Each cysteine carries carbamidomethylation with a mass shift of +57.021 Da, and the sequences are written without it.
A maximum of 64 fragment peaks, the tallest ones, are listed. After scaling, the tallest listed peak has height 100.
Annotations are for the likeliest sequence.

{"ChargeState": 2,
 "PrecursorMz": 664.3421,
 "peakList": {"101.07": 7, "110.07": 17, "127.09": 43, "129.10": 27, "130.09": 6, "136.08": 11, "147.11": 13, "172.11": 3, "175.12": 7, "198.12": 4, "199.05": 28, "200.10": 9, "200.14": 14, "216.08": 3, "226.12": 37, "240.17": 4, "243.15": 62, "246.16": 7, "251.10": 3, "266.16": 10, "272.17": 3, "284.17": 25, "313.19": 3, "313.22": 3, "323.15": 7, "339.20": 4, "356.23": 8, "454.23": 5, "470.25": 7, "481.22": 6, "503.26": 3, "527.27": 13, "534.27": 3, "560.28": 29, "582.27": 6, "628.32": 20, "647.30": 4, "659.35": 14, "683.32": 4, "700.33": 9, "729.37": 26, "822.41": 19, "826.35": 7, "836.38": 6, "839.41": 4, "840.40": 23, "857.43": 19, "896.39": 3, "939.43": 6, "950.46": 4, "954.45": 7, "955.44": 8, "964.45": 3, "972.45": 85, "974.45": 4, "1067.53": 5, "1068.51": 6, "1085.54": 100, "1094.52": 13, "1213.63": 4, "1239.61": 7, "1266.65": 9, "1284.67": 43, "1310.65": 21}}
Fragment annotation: y1 147.11; y2 284.17; y3 470.25; y4 527.27; y5 628.32; y6 729.37; y7 857.43; y8 972.45; y9 1085.54; b2 243.15; b3 356.23; y1-H2O 129.10; y1-NH3 130.09; y2-H2O 266.16; y7-H2O 839.41; y7-NH3 840.40; y8-H2O 954.45; y8-NH3 955.44; y9-H2O 1067.53; y9-NH3 1068.51; y9-H2O^2+ 534.27; y10-NH3 1239.61; b2-NH3 226.12; b3-NH3 339.20; b4-NH3 454.23; imm Q 101.07; imm H 110.07
Top candidate: AK(carb)IDQTTGWHK, 70% or (carb)-AKIDQTTGWHK, 15%
Neutral mass: 1326.670 Da

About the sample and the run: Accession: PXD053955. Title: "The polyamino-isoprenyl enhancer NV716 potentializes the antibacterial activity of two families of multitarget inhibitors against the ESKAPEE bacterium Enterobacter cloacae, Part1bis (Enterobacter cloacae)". The sample was prepared from Enterobacter cloacae. The proteins underwent trypsin digestion. Instrument = Q Exactive Plus. The software merged each recognised isotope cluster into one peak at charge 1.